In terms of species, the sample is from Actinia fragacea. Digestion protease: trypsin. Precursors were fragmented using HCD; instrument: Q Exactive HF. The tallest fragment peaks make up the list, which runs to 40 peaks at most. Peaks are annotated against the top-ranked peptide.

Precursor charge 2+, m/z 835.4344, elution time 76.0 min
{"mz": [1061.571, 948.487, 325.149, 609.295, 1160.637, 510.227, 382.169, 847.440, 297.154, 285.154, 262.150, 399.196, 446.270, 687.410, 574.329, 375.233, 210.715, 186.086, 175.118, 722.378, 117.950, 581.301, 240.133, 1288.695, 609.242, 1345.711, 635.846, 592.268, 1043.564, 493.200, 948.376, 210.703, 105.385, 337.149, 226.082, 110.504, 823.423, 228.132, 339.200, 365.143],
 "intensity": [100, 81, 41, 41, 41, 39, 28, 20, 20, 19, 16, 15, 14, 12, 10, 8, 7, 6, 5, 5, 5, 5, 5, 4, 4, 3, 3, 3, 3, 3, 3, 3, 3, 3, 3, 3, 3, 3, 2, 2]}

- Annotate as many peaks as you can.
  - 175.118: y1 +R
- 262.150: y2 +S
- 375.233: y3 +L
- 446.270: y4 +A
- 574.329: y5 +Q
- 687.410: y6 +L
- 847.440: y7 +C[Carbamidomethyl]
- 948.487: y8 +T
- 1061.571: y9 +I
- 1160.637: y10 +V
- 1288.695: y11 +Q
- 1345.711: y12 +G
- 226.082: b2 +[Gln->pyro-Glu]-QN
- 325.149: b3 +V
- 382.169: b4 +G
- 510.227: b5 +Q
- 609.295: b6 +V
- 722.378: b7 +I
- 823.423: b8 +T
- 1043.564: y9-H2O
- 635.846: y11-H2O²⁺
- 365.143: b4-NH3
- 493.200: b5-NH3
- 592.268: b6-NH3
- 297.154: a3
- 581.301: a6
- 186.086: int GQ
- 228.132: int QV
- 285.154: int VGQ
- 399.196: int NVGQ

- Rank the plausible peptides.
  [Gln->pyro-Glu]-QNVGQVITC[Carbamidomethyl]LQALSR [firm]

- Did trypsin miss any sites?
  The peptide contains none.

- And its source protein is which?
  Myophilin-like isoform X1 (LOC116302598, A0A6P8IMJ4, Actinia tenebrosa), residues 120 to 134.

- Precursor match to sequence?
  Calculated m/z: 835.4381; error: -4.5 ppm.

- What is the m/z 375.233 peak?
  m/z 375.233 corresponds to y3, i.e. the last 3 residues (LSR), charge 1+.